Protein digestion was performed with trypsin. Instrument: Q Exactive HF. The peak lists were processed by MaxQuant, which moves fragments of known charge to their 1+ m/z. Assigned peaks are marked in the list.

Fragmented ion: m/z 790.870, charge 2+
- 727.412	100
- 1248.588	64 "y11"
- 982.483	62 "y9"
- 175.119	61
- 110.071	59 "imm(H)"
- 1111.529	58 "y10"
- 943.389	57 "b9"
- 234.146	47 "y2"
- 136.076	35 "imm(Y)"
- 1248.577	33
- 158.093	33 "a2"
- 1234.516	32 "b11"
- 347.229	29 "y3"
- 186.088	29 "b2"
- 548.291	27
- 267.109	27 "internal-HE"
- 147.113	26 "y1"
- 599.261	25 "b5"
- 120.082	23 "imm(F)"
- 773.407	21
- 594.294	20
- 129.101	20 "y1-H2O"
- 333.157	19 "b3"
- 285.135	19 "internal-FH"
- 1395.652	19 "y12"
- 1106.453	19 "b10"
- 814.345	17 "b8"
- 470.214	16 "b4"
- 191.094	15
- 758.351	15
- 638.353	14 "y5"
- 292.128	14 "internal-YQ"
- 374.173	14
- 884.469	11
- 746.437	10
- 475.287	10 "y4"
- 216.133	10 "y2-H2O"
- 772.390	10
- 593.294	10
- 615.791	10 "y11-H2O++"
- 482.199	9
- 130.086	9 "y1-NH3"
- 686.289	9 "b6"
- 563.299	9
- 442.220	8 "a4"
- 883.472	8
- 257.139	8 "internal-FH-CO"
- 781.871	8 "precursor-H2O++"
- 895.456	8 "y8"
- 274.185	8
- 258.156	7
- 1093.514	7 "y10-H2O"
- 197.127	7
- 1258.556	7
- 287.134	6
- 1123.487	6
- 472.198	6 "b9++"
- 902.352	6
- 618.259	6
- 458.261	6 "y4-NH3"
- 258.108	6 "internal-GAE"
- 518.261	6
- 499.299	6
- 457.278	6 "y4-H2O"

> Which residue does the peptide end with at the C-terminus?
The residue is lysine (K).

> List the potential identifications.
NAFHESGAEYQLSK (99%)